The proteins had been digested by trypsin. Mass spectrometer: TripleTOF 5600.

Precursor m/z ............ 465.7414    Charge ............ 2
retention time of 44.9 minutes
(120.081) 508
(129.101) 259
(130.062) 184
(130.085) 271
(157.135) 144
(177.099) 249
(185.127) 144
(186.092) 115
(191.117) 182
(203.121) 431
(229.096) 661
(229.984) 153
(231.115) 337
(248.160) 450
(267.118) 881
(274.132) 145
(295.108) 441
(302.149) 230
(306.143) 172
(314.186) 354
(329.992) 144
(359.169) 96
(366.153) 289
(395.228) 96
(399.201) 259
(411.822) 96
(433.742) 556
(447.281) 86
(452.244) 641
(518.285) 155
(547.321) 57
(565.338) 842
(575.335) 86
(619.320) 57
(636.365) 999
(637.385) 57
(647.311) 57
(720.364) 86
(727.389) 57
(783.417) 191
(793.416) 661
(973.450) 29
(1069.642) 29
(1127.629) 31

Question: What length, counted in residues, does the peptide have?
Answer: It has 8 residues.

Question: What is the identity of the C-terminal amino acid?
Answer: K, that is, lysine.

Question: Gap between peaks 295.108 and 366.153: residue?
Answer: Taking the difference yields 71.045, in agreement with alanine (A), residue mass 71.037.

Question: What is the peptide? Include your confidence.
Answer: M(+15.99)FAIGFTK
Match confidence: confident
Close rivals: none found

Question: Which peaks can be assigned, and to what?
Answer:
* 120.081 = imm F
* 129.101 = y1-H2O
* 130.085 = y1-NH3
* 157.135 = internal AI-CO
* 185.127 = internal AI
* 231.115 = b2-CH4SO
* 248.160 = y2
* 267.118 = a2
* 295.108 = b2
* 302.149 = b3-CH4SO
* 306.143 = internal GFT
* 366.153 = b3
* 395.228 = y3
* 433.742 = precursor-CH4SO(2+)
* 452.244 = y4
* 547.321 = y5-H2O
* 565.338 = y5
* 619.320 = b6-CH4SO
* 636.365 = y6

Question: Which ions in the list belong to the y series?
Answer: y2, y3, y4, y5 and y6.

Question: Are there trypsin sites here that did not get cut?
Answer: No.

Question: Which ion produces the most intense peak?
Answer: The ion at m/z 636.365 is y6, corresponding to the last 6 residues (AIGFTK), charge 1+.